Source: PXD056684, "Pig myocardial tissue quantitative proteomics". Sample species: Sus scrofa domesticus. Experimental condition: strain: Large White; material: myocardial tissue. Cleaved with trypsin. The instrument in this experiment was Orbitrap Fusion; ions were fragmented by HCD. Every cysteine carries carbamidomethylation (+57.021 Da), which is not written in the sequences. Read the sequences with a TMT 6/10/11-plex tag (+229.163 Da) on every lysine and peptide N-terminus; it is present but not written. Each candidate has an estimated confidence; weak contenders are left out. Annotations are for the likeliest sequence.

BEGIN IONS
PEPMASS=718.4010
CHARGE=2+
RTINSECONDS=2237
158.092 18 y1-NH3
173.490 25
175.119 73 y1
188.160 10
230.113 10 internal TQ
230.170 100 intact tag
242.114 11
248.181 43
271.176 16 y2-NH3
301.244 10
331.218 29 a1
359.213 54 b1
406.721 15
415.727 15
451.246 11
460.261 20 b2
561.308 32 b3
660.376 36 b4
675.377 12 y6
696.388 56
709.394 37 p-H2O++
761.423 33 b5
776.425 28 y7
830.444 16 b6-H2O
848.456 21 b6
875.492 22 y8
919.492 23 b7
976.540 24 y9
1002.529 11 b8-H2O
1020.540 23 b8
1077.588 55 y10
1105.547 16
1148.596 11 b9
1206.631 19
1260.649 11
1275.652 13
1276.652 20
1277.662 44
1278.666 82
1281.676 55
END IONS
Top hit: ETTVTSATQIR - 99%
Formula: C57[13C]4H107N16[15N]O22; Theoretical neutral mass: 1434.7881 Da; Bonds covered: 10 of 10; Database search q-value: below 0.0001; Precursor neutral mass: 1434.787 Da